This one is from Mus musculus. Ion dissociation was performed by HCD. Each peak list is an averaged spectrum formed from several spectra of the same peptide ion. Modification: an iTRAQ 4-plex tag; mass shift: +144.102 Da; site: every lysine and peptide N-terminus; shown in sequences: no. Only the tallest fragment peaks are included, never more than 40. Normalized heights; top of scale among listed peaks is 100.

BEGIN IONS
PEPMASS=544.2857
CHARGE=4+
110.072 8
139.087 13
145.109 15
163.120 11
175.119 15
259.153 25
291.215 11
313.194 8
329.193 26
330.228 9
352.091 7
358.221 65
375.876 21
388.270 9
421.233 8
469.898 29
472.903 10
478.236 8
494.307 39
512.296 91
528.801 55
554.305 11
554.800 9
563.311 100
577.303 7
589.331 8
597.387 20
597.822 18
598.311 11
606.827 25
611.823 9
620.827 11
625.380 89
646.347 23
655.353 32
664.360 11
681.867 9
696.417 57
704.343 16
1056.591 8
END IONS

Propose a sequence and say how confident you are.
- NVPGLAAPSS[Phospho]PTQKEGPR (0.95)

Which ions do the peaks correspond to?
* 563.311 = y9-H3PO4 2+
* 512.296 = b4
* 625.380 = b5
* 358.221 = b2
* 696.417 = b6
* 528.801 = y8 2+
* 655.353 = y11-H3PO4 2+
* 469.898 = y11 3+
* 329.193 = y3
* 606.827 = y10-H3PO4 2+
* 259.153 = b1
* 597.387 = a5
* 704.343 = y11 2+
* 175.119 = y1
* 145.109 = tag ion
* 330.228 = a2
* 1056.591 = y8
* 421.233 = y6-NH3 2+
* 352.091 = internal PSS[Phospho]

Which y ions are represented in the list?
y1, y3, y8 and y11.

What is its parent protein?
Serine/threonine-protein phosphatase 6 regulatory subunit 2 (Ppp6r2, Q8R3Q2), residues 661 to 678.

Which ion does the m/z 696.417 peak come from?
The peak at m/z 696.417 comes from b6, that is, the first 6 residues (NVPGLA), charge 1+.